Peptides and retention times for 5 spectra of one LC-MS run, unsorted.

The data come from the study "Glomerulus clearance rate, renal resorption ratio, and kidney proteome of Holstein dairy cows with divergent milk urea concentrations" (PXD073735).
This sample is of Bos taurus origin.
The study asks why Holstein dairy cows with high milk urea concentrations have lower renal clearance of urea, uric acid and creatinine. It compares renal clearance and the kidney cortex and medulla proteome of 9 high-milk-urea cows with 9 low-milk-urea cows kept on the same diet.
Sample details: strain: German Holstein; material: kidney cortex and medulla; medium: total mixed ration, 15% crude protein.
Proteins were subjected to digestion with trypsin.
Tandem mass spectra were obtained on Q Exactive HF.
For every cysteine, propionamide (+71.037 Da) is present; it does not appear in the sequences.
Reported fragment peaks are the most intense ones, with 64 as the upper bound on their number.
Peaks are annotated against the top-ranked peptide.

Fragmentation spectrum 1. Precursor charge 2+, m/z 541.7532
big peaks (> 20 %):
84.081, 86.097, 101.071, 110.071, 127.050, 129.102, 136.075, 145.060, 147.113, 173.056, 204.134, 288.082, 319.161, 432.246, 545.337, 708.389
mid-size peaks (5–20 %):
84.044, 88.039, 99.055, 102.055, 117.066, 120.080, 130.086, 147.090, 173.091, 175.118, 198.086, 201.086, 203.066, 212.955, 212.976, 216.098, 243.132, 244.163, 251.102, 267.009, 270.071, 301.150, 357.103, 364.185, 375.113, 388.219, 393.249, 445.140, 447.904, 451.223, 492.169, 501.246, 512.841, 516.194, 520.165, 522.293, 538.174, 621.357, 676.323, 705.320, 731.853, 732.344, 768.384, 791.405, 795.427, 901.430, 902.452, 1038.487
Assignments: y3 (319.16) | L/I immonium (86.10) | b2 (173.06) | y4 (432.25) | y1 (147.11) | y1-H2O (129.10) | y2 (204.13) | Y immonium (136.08) | b3 (288.08) | y5 (545.34) | K-NH3 immonium (84.08) | a2 (145.06) | y6 (708.39) | y1-NH3 (130.09) | a1 (88.04) | b4 (375.11) | b5-H2O (520.17) | b3-H2O (270.07) | b4-H2O (357.10) | internal-SYI (364.19) | internal-SY (251.10) | y7 (795.43) | y3-H2O (301.15) | internal-DS (203.07) | b5 (538.17)
Best hit: DGDSYIIN(deam)GK [near certain]
Retention time: 40.8 min

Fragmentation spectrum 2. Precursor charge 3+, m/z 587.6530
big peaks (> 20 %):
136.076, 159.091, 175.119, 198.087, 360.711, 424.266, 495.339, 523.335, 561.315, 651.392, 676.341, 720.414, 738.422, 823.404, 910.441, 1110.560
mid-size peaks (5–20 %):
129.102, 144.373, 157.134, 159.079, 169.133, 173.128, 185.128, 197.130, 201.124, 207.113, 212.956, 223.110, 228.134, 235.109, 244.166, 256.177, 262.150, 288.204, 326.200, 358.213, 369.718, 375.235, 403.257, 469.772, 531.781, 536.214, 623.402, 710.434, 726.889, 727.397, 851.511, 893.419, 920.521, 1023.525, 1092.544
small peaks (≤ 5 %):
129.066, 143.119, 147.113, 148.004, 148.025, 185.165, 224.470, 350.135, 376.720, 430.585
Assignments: y7 (910.44) | b5 (523.34) | b4 (424.27) | y4 (561.32) | b7-H2O (720.41) | y5 (676.34) | b7 (738.42) | b7-H2O(2+) (360.71) | y6 (823.40) | y1 (175.12) | y9 (1110.56) | b6 (651.39) | W immonium (159.09) | a5 (495.34) | y3 (375.24) | b6(2+) (326.20) | internal-SL (201.12) | internal-SL-CO (173.13) | y2 (262.15) | internal-SF-CO (207.11) | y8 (1023.53) | b9(2+) (469.77) | a7 (710.43) | b7(2+) (369.72) | a6 (623.40) | b8 (851.51) | y9-H2O (1092.54) | internal-VP (197.13) | internal-SF (235.11) | b2 (256.18) | b9-H2O (920.52) | internal-VP-CO (169.13) | y7-NH3 (893.42) | internal-VQ (228.13) | internal-SFDW (536.21) | y3-NH3 (358.21) | internal-SFD (350.14)
Best hit: RVPAVQSLSFDWISR [near certain]
Retention time: 81.9 min

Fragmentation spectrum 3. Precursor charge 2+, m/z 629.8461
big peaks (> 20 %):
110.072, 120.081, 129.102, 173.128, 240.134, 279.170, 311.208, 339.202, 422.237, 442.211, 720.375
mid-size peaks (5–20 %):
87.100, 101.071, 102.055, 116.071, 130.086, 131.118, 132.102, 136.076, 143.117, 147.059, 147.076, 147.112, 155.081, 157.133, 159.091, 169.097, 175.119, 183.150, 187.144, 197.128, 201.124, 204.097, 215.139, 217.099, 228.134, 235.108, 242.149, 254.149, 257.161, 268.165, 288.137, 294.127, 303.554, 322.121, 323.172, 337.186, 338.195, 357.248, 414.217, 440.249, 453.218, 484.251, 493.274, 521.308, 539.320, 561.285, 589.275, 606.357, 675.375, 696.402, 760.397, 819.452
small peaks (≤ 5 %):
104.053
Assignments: F immonium (120.08) | y6 (720.38) | internal-PAA (240.13) | internal-VPAA (339.20) | a2 (173.13) | b5-H2O (422.24) | internal-PGIC (442.21) | y2 (279.17) | b2 (201.12) | y3 (453.22) | internal-VPA (268.17) | b5 (440.25) | b6-H2O (521.31) | y1 (132.10) | b8-H2O (675.38) | internal-AAV (242.15) | internal-VPG (254.15) | b6 (539.32) | internal-PAAVPG (493.27) | y7 (819.45)
Best hit: TVPAAVPGICFL [near certain]
Retention time: 82.1 min

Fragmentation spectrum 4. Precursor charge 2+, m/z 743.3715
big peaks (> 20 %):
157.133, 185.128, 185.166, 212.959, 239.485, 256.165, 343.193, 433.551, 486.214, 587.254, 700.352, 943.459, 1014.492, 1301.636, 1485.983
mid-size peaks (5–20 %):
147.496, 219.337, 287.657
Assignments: b2 (185.13) | a2 (157.13) | b3 (256.17) | y10 (1014.49) | y4 (486.21) | y13 (1301.64) | y9 (943.46) | y5 (587.25) | b4 (343.19) | y6 (700.35)
Best hit: LAASEAATAITHQAM [near certain]
Retention time: 53.2 min

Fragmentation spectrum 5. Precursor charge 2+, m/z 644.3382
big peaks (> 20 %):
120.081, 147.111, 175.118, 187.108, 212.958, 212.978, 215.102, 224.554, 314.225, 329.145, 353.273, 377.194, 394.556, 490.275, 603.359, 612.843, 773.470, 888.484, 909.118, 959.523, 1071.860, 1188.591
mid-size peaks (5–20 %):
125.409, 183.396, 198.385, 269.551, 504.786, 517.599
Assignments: y6 (773.47) | y7 (888.48) | y4 (603.36) | y1 (175.12) | b3 (329.15) | b2 (215.10) | y3 (490.28) | y8 (959.52) | y2 (377.19) | y10 (1188.59) | a2 (187.11)
Best hit: VDNADGLLIW(ox)R [very likely]
Retention time: 67.6 min